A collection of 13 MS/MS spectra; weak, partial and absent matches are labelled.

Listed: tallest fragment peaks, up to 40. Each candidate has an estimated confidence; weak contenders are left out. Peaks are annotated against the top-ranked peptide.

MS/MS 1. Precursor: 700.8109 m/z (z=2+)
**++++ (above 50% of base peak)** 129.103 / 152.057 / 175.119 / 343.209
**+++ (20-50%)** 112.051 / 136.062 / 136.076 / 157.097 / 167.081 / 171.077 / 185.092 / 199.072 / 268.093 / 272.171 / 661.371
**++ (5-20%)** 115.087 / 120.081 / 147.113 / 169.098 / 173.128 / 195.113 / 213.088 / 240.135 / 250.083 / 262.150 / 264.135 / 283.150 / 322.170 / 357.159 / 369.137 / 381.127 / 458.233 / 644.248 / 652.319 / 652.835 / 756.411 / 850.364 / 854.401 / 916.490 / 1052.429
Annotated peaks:
147.113: y1 +K
661.371: y6
916.490: y9 +PSA
129.103: y1-H2O
199.072: b2-H2O
120.081: Imm-F
Hits:
* [+42.0106]-SSST[+79.9663]PSAPAAFQK | 0.35
* [+42.0106]-S[+79.9663]SSTPSAPAAFQK | 0.35
* [+42.0106]-SS[+79.9663]STPSAPAAFQK | 0.05
* another sequence or form | 0.25
Observed mass: 1399.607 Da

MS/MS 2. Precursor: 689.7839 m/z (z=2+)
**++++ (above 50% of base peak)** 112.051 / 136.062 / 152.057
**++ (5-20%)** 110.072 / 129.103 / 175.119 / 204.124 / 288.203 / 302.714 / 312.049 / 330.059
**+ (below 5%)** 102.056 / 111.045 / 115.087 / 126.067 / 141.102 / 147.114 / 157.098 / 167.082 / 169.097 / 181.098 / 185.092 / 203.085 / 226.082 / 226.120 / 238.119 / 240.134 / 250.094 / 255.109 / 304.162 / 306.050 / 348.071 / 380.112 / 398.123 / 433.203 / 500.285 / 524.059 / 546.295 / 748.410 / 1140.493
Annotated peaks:
175.119: y1 +R
288.203: y2 +L
500.285: y4 +PD
169.097: b2 +AP
238.119: b3-H3PO4
141.102: a2
102.056: Imm-E
Hits:
* APS[+79.9663]ANDENPDLR | 0.90
Calculated monoisotopic mass: 1377.5562 Da; Share of listed intensity explained: 11%; Source protein: Uncharacterized protein (NCU00492, Q7RWT6); Position in protein: 125-136; Observed mass: 1377.553 Da

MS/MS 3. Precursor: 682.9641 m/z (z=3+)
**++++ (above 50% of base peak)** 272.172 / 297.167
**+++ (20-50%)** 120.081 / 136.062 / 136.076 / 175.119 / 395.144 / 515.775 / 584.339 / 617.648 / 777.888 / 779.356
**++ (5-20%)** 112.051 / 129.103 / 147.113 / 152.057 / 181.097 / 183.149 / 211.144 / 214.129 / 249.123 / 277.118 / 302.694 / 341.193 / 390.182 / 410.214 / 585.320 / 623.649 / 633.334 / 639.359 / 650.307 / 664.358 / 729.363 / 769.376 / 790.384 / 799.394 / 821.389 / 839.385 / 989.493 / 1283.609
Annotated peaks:
175.119: y1 +R
272.172: y2 +P
779.356: y6
390.182: y6 2+
214.129: b2 +GR
395.144: b3 +T[+79.9663]
341.193: y3-H3PO4
515.775: y9-H3PO4 2+
729.363: y14-H3PO4 2+
777.888: y15-H3PO4 2+
297.167: b3-H3PO4
821.389: b9-H3PO4
650.307: prec-H3PO4 3+
136.076: Imm-Y
Hits:
* GRT[+79.9663]PPGASDSYVPSRS[+79.9663]PR | 0.85
* GRT[+79.9663]PPGASDSYVPS[+79.9663]RSPR | 0.05
Calculated monoisotopic mass: 2045.8721 Da; Share of listed intensity explained: 52%; Source protein: Uncharacterized protein (NCU01527, Q7RY63); Position in protein: 81-98; Observed mass: 2045.870 Da

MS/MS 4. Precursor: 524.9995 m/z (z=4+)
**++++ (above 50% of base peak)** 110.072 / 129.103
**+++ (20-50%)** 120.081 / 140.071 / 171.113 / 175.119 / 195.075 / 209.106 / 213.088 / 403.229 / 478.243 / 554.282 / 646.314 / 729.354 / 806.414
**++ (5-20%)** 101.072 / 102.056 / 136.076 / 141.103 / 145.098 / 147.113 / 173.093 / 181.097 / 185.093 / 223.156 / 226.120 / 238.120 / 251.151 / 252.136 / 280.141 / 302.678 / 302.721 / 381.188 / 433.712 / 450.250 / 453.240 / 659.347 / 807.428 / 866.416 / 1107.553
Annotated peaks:
175.119: y1 +R
403.229: y3 +VE
646.314: y5 +QD
729.354: y6-H3PO4
866.416: y7-H3PO4
433.712: y7-H3PO4 2+
1107.553: y10-H3PO4
554.282: y10-H3PO4 2+
213.088: b2-H2O
381.188: b8-H2O 2+
102.056: a1
145.098: int(TA-CO)
171.113: int(IG)
173.093: int(TA)
223.156: int(HI-CO)
251.151: int(HI)
280.141: int(AAH)
478.243: int(PTAAH)
101.072: Imm-Q
110.072: Imm-H
Hits:
* ETAPTAAHIGLAHT[+79.9663]QDVER | 0.90
Calculated monoisotopic mass: 2095.9688 Da; Share of listed intensity explained: 57%; Source protein: MFS monosaccharide transporter (hgt-1, Q7S0I5); Position in protein: 8-26; Observed mass: 2095.969 Da

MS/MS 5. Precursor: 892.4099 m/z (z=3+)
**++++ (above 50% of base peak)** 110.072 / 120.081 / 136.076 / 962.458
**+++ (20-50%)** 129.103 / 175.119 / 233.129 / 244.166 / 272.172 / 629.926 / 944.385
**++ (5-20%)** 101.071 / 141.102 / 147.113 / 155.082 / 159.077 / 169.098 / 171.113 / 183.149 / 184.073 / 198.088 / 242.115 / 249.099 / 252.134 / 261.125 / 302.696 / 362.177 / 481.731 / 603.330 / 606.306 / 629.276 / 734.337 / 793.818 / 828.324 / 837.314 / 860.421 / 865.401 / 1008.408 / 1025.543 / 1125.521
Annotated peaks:
147.113: y1 +K
244.166: y2 +P
1025.543: y10
129.103: y1-H2O
184.073: b2-H3PO4
110.072: Imm-H
136.076: Imm-Y
Hits:
* NS[+79.9663]GGTIGTNHNSGLPYTSAGNTHLPK | 0.30
* NSGGT[+79.9663]IGTNHNSGLPYTSAGNTHLPK | 0.10
* NSGGTIGTNHNS[+79.9663]GLPYTSAGNTHLPK | 0.05
* another sequence or form | 0.55
Observed mass: 2674.208 Da

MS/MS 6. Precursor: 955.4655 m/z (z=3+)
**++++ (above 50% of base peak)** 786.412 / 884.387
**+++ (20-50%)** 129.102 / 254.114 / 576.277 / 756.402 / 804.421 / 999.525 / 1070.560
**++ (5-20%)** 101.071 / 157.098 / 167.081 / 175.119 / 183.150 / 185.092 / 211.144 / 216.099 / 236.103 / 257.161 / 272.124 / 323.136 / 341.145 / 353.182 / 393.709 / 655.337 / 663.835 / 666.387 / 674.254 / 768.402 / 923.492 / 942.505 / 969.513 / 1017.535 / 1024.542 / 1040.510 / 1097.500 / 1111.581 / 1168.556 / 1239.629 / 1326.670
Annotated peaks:
175.119: y1 +R
674.254: y6
884.387: y8 +PL
1097.500: y11 +GGV
1168.556: y12 +A
666.387: b6
923.492: b8 +QE
1024.542: b9 +T
1111.581: b10 +S
1239.629: b11 +Q
1326.670: b12 +S
663.835: b12 2+
576.277: y6-H3PO4
786.412: y8-H3PO4
393.709: y8-H3PO4 2+
942.505: y10-H3PO4
999.525: y11-H3PO4
1070.560: y12-H3PO4
129.102: int(GV-CO)
157.098: int(GV)
167.081: int(SP-H2O)
183.150: int(PL-CO)
185.092: int(SP)
211.144: int(PL)
216.099: int(SQ)
254.114: int(SPS-H2O)
272.124: int(SPS)
101.071: Imm-Q
Hits:
* KPLAQQQETSQSPSSVAGGVPLSGTSS[+79.9663]R | 0.25
* KPLAQQQETSQSPSSVAGGVPLSGT[+79.9663]SSR | 0.20
* KPLAQQQETSQSPSSVAGGVPLS[+79.9663]GTSSR | 0.20
* KPLAQQQETSQSPSSVAGGVPLSGTS[+79.9663]SR | 0.20
Source protein: Zinc finger protein gcs1 (NCU07734, Q7S8Q7); Position in protein: 143-170; Observed mass: 2863.375 Da

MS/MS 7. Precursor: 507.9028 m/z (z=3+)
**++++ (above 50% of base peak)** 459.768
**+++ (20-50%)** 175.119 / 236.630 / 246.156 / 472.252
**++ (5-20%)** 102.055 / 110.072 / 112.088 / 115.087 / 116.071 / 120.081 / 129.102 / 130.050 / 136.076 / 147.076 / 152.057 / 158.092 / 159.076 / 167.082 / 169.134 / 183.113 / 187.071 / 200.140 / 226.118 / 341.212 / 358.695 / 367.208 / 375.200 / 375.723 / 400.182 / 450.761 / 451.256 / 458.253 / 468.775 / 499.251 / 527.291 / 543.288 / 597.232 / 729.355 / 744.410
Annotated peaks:
175.119: y1 +R
246.156: y2 +A
375.200: y3 +E
472.252: y4 +P
236.630: y4 2+
543.288: y5 +A
729.355: y7 +GE
597.232: b5
158.092: y1-NH3
400.182: b4-H3PO4
499.251: b5-H3PO4
102.055: Imm-E
112.088: Imm-R-NH3
Hits:
* SDS[+79.9663]KVPVGEAPEAR | 0.60
* S[+79.9663]DSKVPVGEAPEAR | 0.40
Source protein: Cell wall biogenesis protein phosphatase Ssd1 (gul-1, Q1K842); Position in protein: 1297-1310; Observed mass: 1520.687 Da

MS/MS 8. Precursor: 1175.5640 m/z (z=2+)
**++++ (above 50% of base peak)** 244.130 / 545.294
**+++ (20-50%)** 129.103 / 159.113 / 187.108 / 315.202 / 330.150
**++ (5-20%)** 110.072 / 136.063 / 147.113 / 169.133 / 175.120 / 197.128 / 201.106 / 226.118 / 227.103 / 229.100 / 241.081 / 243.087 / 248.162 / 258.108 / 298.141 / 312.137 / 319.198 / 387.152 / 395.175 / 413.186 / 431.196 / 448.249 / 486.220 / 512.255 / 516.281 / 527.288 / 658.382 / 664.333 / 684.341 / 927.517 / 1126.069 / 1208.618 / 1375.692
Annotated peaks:
147.113: y1 +K
248.162: y2 +T
319.198: y3 +A
545.294: y5 +PE
658.382: y6 +I
927.517: y9 +PTA
187.108: b2 +SV
244.130: b3 +G
129.103: y1-H2O
527.288: y5-H2O
1208.618: y12-H3PO4
226.118: b3-H2O
159.113: a2
169.133: int(VP-CO)
197.128: int(VP)
201.106: int(PM-CO)
227.103: int(PE)
229.100: int(PM)
298.141: int(PEA)
312.137: int(PMT-H2O)
330.150: int(PMT)
431.196: int(PMTT)
Hits:
* SVGVPMTTVTAPDS[+79.9663]PTAIPEATK | 0.85
* another sequence or form | 0.15
Calculated monoisotopic mass: 2349.1175 Da; Share of listed intensity explained: 69%; Source protein: Phosphodiesterase (acon-2, U9W570); Position in protein: 714-736; Observed mass: 2349.113 Da

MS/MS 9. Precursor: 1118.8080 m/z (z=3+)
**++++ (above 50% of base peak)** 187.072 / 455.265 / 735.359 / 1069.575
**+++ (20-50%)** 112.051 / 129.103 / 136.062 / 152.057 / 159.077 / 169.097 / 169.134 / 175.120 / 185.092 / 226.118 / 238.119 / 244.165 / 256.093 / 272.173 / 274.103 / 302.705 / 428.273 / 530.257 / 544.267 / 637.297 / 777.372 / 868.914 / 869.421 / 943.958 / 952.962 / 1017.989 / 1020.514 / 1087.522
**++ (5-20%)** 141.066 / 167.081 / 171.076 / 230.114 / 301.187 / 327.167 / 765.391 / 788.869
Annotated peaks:
175.120: y1 +R
272.173: y2 +P
428.273: y3 +R
1087.522: y10
544.267: y10 2+
637.297: y12 2+ +AD
735.359: y14 2+ +PV
187.072: b2 +GE
274.103: b3 +S
868.914: y17-H3PO4 2+
952.962: y19-H3PO4 2+
256.093: b3-H2O
159.077: a2
167.081: int(PS-H2O)
169.097: int(PA)
185.092: int(PS)
869.421: y17-H3PO4 2+ isotope
Hits:
* GESTGDDITMTDEPAPST[+79.9663]PVADSANTGNDRPR | 0.60
* GESTGDDITMTDEPAPS[+79.9663]TPVADSANTGNDRPR | 0.25
Source protein: ubiquitinyl hydrolase 1 (NCU02281, Q7S587); Position in protein: 751-782; Observed mass: 3353.402 Da

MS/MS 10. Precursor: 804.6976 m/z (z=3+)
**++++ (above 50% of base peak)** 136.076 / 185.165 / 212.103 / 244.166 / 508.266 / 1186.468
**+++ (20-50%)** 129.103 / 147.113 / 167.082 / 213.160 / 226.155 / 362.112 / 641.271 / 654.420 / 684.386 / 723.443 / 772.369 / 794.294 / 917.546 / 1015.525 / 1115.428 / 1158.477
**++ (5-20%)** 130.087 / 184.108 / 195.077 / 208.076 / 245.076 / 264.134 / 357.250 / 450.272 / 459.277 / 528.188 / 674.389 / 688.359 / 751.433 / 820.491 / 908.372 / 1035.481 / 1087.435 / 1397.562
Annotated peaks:
147.113: y1 +K
244.166: y2 +P
357.250: y3 +L
654.420: y6 +PSL
1015.525: y9 +PPS[+79.9663]
508.266: y9 2+
794.294: b6
1115.428: b9 +YSA
1186.468: b10 +A
1397.562: b12 +PN
129.103: y1-H2O
130.087: y1-NH3
226.155: y2-H2O
723.443: y7-H3PO4
820.491: y8-H3PO4
917.546: y9-H3PO4
459.277: y9-H3PO4 2+
1087.435: a9
1158.477: a10
184.108: int(PN-CO)
212.103: int(PN)
245.076: int(ED)
362.112: int(PPS[+79.9663])
136.076: Imm-Y
Hits:
* YDDREDYSAAPNPPS[+79.9663]PSLLPK | 0.98
Calculated monoisotopic mass: 2411.0682 Da; Share of listed intensity explained: 69%; Source protein: Uncharacterized protein (NCU04360, Q7RW60); Position in protein: 117-137; Observed mass: 2411.071 Da

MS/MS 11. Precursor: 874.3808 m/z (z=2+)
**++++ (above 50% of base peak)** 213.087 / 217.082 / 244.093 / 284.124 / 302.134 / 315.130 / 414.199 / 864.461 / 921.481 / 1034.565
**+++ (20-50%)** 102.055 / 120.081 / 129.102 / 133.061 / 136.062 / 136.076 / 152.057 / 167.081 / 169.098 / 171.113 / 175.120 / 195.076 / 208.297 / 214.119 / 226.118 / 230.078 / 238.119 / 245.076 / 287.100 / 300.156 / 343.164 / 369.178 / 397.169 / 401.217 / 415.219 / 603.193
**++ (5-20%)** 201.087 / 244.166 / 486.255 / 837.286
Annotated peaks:
837.286: y10
214.119: b2 +VN
343.164: b3 +E
414.199: b4 +A
217.082: y2-H2O
397.169: b4-NH3
102.055: Imm-E
Hits:
* VNEAVEGLVSGGDGGGDES | 0.60
* another sequence or form | 0.40
Observed mass: 1746.747 Da

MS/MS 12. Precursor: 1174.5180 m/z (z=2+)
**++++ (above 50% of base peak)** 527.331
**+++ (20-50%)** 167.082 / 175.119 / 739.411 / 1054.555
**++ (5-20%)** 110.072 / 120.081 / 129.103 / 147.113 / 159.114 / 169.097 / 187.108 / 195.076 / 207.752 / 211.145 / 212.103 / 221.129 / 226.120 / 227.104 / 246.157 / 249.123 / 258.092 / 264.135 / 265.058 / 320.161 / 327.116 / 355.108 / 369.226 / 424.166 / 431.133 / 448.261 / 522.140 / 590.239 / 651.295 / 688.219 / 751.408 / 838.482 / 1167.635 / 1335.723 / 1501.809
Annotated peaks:
175.119: y1 +R
246.157: y2 +A
527.331: y5 +PLA
739.411: y7 +PD
838.482: y8 +V
1054.555: y10 +SE
1167.635: y11 +I
1335.723: y13 +PA
1501.809: y15-H3PO4
751.408: y15-H3PO4 2+
651.295: b7-H3PO4
169.097: int(PA)
211.145: int(IP)
258.092: int(PC[+57.0215])
265.058: int(PS[+79.9663])
522.140: int(PS[+79.9663]PC[+57.0215])
Hits:
* GGIPS[+79.9663]PC[+57.0215]PS[+79.9663]PAISEVPDPLAAR | 0.90
Calculated monoisotopic mass: 2347.0321 Da; Share of listed intensity explained: 59%; Source protein: Inositol hexakisphosphate and diphosphoinositol-pentakisphosphate kinase (NCU07010, V5IPD8); Position in protein: 823-844; Observed mass: 2347.021 Da

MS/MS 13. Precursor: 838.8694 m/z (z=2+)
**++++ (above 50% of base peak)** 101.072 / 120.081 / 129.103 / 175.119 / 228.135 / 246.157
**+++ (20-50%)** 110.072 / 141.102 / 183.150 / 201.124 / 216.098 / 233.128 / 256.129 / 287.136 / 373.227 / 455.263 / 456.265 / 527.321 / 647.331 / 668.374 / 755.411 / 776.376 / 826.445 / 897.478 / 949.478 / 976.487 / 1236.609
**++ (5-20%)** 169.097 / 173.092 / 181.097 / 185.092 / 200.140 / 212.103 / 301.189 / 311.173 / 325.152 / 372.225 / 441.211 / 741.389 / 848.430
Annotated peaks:
175.119: y1 +R
647.331: y6
776.376: y7 +E
976.487: y9 +SL
1236.609: y11 +PY
256.129: b3-H2O
Hits:
* SSVS[+79.9663]PYSLEMGLGNR | 0.60
* S[+79.9663]SVSPYSLEMGLGNR | 0.20
* SS[+79.9663]VSPYSLEMGLGNR | 0.10
Source protein: UPF0016 domain-containing protein (NCU01990, Q7SFP1); Position in protein: 356-370; Observed mass: 1675.724 Da

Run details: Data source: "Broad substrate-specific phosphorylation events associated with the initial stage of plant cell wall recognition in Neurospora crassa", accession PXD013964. Sampled organism(s): Neurospora crassa. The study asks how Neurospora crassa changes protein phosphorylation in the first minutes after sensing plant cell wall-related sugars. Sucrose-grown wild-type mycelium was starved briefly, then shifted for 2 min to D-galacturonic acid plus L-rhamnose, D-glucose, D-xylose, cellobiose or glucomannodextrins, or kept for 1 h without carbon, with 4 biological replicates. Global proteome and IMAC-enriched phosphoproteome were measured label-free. Protein cleavage by trypsin. Mass spectrometer: Q Exactive.